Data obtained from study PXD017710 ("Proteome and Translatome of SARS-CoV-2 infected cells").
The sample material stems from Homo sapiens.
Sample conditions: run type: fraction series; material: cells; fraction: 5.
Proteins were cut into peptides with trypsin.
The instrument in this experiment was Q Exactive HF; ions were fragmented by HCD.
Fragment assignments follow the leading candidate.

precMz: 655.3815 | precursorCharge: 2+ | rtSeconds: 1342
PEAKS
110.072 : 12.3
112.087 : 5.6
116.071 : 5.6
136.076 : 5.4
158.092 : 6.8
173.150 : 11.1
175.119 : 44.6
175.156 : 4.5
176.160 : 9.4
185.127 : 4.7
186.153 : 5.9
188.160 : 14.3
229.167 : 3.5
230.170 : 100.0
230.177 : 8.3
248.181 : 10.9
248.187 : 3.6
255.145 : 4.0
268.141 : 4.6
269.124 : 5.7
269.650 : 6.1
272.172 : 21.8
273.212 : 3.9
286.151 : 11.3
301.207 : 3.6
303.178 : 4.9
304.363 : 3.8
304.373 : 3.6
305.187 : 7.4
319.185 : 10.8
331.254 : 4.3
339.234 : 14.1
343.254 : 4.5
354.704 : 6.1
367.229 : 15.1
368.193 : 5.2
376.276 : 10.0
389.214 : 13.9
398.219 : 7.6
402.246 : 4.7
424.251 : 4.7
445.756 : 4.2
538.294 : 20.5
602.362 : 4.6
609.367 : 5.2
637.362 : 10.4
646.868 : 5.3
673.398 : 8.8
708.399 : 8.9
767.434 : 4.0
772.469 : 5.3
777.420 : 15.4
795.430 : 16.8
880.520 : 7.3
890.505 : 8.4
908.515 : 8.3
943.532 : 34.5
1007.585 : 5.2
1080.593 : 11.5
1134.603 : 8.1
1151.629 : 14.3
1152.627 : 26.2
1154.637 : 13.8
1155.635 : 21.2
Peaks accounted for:
- y_1 +R, 175.119
- y_2 +Q, 303.178
- y_3 +V, 402.246
- y_5 +SL, 602.362
- y_6 +A, 673.398
- y_7 +V, 772.469
- y_9 +GN, 943.532
- b_1 +[TMT6plex]-H, 367.229
- b_2 +G, 424.251
- b_3 +N, 538.294
- b_4 +V, 637.362
- b_5 +A, 708.399
- b_5 2+, 354.704
- b_6 +S, 795.430
- b_6 2+, 398.219
- b_7 +L, 908.515
- b_8 +V, 1007.585
- y_1-NH3, 158.092
- y_2-NH3, 286.151
- b_6-H2O, 777.420
- b_6-H2O 2+, 389.214
- b_7-H2O, 890.505
- b_7-H2O 2+, 445.756
- a_1, 339.234
- a_4, 609.367
- a_6, 767.434
- a_7, 880.520
- prec-NH3 2+, 646.868
- Imm-H, 110.072
- Imm-R-NH3, 112.087
- tag ion, 230.170
Possible identities:
- [TMT6plex]-HGNVASLVQR 0.99
Modified residues: a TMT 6/10/11-plex tag on the N-terminus
Formula: C53[13C]4H97N18[15N]O16
Monoisotopic mass: 1308.7465 Da
Share of listed intensity explained: 60%
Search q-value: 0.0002
Protein match: CD2-associated protein (CD2AP, Q9Y5K6)
Residues: 75-84
Precursor neutral mass: 1308.748 Da